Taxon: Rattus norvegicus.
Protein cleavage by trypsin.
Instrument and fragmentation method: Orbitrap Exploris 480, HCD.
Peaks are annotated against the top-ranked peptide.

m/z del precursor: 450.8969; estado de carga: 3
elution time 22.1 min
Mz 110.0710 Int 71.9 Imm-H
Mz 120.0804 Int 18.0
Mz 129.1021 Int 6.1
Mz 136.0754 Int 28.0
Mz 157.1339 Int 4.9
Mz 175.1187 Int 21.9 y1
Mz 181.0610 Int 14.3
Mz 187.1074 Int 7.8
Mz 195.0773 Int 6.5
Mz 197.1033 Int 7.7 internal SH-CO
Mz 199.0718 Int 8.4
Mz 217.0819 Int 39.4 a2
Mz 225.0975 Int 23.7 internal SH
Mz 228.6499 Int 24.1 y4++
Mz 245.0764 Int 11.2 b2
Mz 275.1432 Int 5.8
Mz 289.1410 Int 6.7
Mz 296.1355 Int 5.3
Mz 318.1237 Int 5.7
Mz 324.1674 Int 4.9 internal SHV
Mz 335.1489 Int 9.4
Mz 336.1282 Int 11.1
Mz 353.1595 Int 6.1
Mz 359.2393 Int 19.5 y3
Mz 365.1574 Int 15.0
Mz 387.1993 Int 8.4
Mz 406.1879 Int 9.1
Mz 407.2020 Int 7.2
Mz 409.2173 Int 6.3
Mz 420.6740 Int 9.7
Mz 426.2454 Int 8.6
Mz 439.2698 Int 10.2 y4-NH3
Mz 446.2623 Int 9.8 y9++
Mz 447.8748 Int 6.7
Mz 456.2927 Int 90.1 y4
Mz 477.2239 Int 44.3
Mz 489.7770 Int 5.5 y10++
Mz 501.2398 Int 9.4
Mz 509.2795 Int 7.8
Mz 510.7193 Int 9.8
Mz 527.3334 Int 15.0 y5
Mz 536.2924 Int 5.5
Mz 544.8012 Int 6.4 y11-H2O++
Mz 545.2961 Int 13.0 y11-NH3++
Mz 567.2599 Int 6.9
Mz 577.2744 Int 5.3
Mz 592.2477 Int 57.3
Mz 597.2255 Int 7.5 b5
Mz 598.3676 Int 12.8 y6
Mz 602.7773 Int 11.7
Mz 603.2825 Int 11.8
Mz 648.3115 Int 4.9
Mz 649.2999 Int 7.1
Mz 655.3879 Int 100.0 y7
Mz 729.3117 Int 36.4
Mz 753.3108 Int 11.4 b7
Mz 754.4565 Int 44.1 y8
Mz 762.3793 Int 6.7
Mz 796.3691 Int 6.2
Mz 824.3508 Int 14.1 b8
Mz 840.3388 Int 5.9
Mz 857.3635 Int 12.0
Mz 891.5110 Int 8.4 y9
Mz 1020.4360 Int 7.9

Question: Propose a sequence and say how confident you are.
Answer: DEQSHVGAAPALR - very high

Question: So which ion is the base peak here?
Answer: m/z 655.3879: y7, the last 7 residues (GAAPALR), charge 1+.